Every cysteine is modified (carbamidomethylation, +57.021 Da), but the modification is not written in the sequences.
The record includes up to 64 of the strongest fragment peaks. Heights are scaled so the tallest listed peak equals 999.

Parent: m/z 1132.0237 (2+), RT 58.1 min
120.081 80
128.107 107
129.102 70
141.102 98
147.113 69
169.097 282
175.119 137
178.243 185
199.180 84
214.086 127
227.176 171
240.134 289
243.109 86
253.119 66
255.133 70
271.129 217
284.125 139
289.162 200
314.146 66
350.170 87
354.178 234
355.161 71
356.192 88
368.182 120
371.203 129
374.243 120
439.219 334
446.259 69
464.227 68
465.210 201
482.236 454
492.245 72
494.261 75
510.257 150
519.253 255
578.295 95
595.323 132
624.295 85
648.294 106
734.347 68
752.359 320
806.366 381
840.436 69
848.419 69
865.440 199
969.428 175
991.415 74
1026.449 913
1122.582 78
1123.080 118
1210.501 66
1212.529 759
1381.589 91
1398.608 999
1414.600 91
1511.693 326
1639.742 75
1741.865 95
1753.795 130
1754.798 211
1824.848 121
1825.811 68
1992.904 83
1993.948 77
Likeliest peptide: (ac)-IDPAANQIWWGYGTETENR
Confidence in the match: likely
Marked peaks: y11 at 1398.608, y9 at 1026.449, y10 at 1212.529, int PAANQ at 482.236, y7 at 806.366, b4 at 439.219, y12 at 1511.693, b7 at 752.359, int PAA at 240.134, int PA at 169.097, y4 at 519.253, int PAAN at 354.178, b2 at 271.129, y14 13C at 1754.798, y2 at 289.162, b8 at 865.440, y8 at 969.428, b5 at 510.257, int DPA at 284.125, y1 at 175.119, int PAANQI at 595.323, y14 at 1753.795, b3 at 368.182, a1 at 128.107, y5 at 648.294, int PA-CO at 141.102, y11-NH3 at 1381.589, int NQI at 356.192, b3-H2O at 350.170, int NQ at 243.109, b6 at 624.295, y17 at 1992.904, y13 at 1639.742, b5-H2O at 492.245, int DPAA at 355.161, b8-NH3 at 848.419, b7-H2O at 734.347, b2-H2O at 253.119, int ANQ at 314.146

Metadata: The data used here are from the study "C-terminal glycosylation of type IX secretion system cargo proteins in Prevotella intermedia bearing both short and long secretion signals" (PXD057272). The sample is from Prevotella intermedia ATCC 25611 = DSM 20706. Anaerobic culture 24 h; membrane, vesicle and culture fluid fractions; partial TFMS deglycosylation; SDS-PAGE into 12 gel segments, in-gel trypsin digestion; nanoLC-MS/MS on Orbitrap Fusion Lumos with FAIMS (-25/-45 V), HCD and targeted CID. Sample details: strain: ATCC 25611; medium: brain-heart infusion and tryptic soy broth with hemin, vitamin K and cysteine; time: 24 h growth. Protease used: trypsin. The experiment used Orbitrap Fusion Lumos as its mass spectrometer.